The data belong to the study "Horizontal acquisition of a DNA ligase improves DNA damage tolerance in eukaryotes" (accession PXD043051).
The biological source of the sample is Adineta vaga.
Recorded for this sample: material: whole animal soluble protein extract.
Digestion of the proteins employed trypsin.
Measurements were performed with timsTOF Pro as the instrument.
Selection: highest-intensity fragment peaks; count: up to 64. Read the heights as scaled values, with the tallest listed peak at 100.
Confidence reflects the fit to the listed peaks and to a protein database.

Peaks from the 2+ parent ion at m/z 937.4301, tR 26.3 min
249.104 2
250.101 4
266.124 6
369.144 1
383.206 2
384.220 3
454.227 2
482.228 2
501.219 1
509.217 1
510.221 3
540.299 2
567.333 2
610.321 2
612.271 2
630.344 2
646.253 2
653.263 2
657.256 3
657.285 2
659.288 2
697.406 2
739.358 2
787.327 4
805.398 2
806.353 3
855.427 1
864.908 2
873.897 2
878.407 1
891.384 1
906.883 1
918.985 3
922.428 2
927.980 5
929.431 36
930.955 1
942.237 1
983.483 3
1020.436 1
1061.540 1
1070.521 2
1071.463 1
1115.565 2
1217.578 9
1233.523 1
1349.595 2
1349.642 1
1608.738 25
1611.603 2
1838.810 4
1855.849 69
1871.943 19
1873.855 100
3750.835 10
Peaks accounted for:
* 567.333 = y5
* 855.427 = y7 +C[Carbamidomethyl]Q
* 983.483 = y8 +Q
* 1070.521 = y9 +S
* 1217.578 = y10 +F
* 1608.738 = y13 +PYM
* 266.124 = b2 +QH
* 657.285 = b5 +PYM
* 891.384 = b7 +FS
* 510.221 = b8++ +Q
* 509.217 = b4-NH3
* 787.327 = b6-NH3
* 501.219 = b8-H2O++
* 806.353 = b13-NH3++
* 1873.855 = precursor
Peptide call: QHPYMFSQC[Carbamidomethyl]QAIHAR - 0.90
PTMs: carbamidomethylation on C9; Theoretical neutral mass: 1872.8512 Da; Precursor mass error: -3.0 ppm; Share of listed intensity explained: 44%; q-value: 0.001